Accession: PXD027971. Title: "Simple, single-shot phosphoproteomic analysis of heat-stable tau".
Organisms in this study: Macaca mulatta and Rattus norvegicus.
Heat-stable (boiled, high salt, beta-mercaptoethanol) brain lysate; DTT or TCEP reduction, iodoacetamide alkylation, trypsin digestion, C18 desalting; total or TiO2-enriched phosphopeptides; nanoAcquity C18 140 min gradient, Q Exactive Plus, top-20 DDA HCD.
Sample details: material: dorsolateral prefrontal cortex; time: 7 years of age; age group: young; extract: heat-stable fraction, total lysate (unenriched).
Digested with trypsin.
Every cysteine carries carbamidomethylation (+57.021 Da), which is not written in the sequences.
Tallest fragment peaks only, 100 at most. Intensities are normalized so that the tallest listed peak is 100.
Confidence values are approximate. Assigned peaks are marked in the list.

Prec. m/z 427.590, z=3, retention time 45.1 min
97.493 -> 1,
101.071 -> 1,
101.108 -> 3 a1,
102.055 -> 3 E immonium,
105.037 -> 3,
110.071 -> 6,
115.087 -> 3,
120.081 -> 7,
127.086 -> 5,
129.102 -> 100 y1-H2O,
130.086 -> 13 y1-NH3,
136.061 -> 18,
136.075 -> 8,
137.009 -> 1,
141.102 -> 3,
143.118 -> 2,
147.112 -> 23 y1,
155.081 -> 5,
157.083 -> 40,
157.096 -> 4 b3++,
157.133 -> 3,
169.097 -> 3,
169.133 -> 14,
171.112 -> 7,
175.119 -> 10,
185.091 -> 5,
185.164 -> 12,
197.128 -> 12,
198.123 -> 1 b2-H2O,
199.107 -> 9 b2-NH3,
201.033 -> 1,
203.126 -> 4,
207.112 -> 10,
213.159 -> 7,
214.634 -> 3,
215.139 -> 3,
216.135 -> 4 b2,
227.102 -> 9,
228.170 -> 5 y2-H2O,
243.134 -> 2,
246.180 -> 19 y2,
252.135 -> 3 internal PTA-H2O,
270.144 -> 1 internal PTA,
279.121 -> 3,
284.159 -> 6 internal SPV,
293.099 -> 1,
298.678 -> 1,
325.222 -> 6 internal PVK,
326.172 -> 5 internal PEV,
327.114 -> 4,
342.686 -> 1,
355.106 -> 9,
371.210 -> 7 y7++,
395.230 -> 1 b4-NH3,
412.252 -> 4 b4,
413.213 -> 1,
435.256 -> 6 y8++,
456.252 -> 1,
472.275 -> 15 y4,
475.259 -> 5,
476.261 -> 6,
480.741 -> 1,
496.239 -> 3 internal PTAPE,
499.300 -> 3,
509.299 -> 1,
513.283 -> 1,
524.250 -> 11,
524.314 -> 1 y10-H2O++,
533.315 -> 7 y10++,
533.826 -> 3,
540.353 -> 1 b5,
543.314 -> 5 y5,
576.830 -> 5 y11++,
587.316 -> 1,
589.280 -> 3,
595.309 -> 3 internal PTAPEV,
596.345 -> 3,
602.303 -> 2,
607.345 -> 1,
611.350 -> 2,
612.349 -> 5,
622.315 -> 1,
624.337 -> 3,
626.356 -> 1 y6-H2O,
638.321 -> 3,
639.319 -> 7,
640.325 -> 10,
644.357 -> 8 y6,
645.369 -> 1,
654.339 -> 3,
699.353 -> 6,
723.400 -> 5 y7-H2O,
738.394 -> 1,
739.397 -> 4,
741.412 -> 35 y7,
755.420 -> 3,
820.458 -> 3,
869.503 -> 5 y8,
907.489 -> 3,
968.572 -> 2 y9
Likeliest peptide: KSPVKPTAPEVK, probability 99%
Modifications: none; Elemental formula: C58H101N15O17; Calculated mass: 1279.7500 Da; Intensity explained: 49%; Backbone bonds with an ion: 10 of 11; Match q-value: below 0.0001